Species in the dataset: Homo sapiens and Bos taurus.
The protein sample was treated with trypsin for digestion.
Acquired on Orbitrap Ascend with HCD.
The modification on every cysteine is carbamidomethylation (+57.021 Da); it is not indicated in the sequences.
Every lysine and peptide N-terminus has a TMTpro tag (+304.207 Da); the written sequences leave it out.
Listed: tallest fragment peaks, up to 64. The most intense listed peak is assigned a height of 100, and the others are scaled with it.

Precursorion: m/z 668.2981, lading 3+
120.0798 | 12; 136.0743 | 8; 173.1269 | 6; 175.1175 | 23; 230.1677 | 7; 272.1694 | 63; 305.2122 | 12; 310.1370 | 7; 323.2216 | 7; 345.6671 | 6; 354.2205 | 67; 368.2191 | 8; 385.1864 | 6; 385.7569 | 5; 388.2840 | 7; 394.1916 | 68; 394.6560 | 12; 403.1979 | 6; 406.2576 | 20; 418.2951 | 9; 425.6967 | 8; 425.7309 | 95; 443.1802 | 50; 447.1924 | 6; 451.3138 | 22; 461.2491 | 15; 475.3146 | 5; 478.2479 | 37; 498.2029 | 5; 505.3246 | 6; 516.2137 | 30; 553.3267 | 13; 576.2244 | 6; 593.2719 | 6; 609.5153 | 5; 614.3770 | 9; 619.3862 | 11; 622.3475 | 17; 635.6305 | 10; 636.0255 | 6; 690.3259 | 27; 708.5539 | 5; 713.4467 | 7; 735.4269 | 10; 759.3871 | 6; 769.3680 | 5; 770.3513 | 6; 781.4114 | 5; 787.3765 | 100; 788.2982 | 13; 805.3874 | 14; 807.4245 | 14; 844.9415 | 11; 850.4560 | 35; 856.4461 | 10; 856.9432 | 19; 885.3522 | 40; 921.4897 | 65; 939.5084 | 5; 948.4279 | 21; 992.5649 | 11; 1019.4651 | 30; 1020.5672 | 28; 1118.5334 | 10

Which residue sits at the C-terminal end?
R, that is, arginine.

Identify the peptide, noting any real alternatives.
  TFS(ph)LDAVPPDHS(ph)PR, 99%

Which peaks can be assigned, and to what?
imm F (120.0798), y1 (175.1175), y2 (272.1694), intact tag (305.2122), PPD internal (310.1370), y6-98^2 (345.6671), y7-98^2 (394.1916), y6^2 (394.6560), b1 (406.2576), y7^2 (443.1802), PPDH internal (447.1924), y4-98 (478.2479), b2 (553.3267), y4 (576.2244), y5-98 (593.2719), b3-98 (622.3475), y6-98 (690.3259), b4-98 (735.4269), y7-98 (787.3765), y6 (788.2982), b5-98 (850.4560), y7 (885.3522), b6-98 (921.4897), b5 (948.4279), b6 (1019.4651), b7-98 (1020.5672), b7 (1118.5334)

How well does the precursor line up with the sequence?
The calculated m/z equals 668.3047; accordingly, the error equals -9.9 ppm.

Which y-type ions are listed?
y1, y2, y4, y6 and y7.

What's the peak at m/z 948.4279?
m/z 948.4279 corresponds to b5, i.e. the first 5 residues (TFSLD), charge 1+.